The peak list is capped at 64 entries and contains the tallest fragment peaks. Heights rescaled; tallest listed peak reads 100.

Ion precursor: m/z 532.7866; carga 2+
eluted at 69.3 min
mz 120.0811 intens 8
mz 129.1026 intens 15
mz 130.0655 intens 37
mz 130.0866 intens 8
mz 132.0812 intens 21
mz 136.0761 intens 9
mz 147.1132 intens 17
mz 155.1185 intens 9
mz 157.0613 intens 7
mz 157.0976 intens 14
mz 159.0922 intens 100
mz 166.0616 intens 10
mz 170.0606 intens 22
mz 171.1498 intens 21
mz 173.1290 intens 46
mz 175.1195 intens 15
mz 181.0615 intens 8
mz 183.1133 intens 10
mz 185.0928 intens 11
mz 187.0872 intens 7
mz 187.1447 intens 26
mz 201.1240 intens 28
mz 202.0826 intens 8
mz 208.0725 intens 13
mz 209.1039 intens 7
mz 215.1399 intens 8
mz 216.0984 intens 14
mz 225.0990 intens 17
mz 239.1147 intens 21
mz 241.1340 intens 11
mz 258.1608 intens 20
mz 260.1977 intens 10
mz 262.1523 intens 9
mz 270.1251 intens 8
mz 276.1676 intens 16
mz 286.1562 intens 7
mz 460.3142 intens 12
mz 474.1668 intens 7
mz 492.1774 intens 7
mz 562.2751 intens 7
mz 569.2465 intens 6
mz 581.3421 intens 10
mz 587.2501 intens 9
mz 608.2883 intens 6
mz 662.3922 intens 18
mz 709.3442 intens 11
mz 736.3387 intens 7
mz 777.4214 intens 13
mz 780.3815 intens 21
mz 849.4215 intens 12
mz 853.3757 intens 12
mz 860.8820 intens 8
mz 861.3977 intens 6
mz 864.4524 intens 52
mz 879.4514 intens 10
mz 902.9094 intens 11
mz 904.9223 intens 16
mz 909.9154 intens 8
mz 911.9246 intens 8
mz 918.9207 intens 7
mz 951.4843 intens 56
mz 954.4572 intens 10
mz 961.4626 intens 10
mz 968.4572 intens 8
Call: LSSDMASLIK - secure
Monoisotopic mass: 1063.5583 Da
Cleavages seen: 7 of 9
Labelled peaks:
  129.1026 y1-H2O
  130.0866 y1-NH3
  147.1132 y1
  173.1290 a2
  183.1133 b2-H2O
  201.1240 b2
  260.1977 y2
  460.3142 y4
  587.2501 b6-H2O
  662.3922 y6
  777.4214 y7
  864.4524 y8
  951.4843 y9

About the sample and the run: Sample: Arabidopsis thaliana. Sample details: strain: Col-0; material: seedlings, 7-day-old; extract: streptavidin pull-down of biotinylated proteins, on-bead trypsin digest. Peptides were generated by digestion with trypsin. Spectra from Orbitrap Exploris 480, fragmentation method HCD.